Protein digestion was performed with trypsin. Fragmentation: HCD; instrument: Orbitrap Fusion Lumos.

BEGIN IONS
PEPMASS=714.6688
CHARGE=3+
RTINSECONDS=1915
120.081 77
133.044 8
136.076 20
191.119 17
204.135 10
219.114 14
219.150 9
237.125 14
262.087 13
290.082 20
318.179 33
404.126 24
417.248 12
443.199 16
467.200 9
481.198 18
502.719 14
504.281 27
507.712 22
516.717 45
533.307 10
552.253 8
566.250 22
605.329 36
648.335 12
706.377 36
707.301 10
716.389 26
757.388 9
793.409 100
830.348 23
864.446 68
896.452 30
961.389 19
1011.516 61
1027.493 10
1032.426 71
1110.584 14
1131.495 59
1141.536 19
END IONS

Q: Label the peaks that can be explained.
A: y2 (204.135); y3 (318.179); y4 (417.248); y5 (504.281); y6 (605.329); y7 (706.377); y8 (793.409); y9 (864.446); y10 (1011.516); y11 (1110.584); b8 (830.348); b9 (961.389); b9²⁺ (481.198); b10 (1032.426); b10²⁺ (516.717); b11 (1131.495); b11²⁺ (566.250); b10-H2O²⁺ (507.712); a2 (237.125); FA-CO internal (191.119); FA internal (219.114); F immonium (120.081); Y immonium (136.076)

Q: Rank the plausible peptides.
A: TYGGHGEQMAVFASTTSVNGK [confident]

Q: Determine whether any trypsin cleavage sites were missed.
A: None were missed.

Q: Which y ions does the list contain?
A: y2, y3, y4, y5, y6, y7, y8, y9, y10 and y11.